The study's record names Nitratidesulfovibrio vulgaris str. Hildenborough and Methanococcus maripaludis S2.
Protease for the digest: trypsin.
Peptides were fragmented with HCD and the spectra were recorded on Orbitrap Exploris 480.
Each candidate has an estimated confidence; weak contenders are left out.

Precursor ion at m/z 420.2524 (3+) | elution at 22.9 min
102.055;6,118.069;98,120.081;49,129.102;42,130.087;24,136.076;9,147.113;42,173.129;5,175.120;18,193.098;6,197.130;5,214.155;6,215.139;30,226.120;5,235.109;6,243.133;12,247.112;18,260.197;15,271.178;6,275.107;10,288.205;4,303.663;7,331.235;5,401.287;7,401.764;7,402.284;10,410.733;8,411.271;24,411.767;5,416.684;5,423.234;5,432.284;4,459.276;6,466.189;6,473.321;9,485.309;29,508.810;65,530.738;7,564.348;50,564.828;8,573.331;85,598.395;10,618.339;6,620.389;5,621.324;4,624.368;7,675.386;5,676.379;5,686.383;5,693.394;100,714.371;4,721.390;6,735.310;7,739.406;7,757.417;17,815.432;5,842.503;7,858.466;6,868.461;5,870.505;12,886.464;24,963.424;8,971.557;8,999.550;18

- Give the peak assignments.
  147.11 = y1 +K, 260.20 = y2 +L, 331.24 = y3 +A, 432.28 = y4 +T, 401.76 = y7++ +RTL, 459.28 = y8++ +D, 508.81 = y9++ +V, 573.33 = y10++ +E, 243.13 = b2 +IE, 999.55 = b9, 129.10 = y1-H2O, 130.09 = y1-NH3, 215.14 = a2, 971.56 = a9, 102.06 = E immonium

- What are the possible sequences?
  1) IEVDRTLTALK (prob. 99%)

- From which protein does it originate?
  Lactaldehyde dehydrogenase (MMP1487, Q6LX65, Methanococcus maripaludis), residues 92 to 102.

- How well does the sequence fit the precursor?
  Computed m/z 420.2504, giving +4.9 ppm error.

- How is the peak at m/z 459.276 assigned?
  The peak at m/z 459.276 is assigned to y8++, which represents the last 8 residues (DRTLTALK), charge 2+.

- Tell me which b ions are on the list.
  b2 and b9.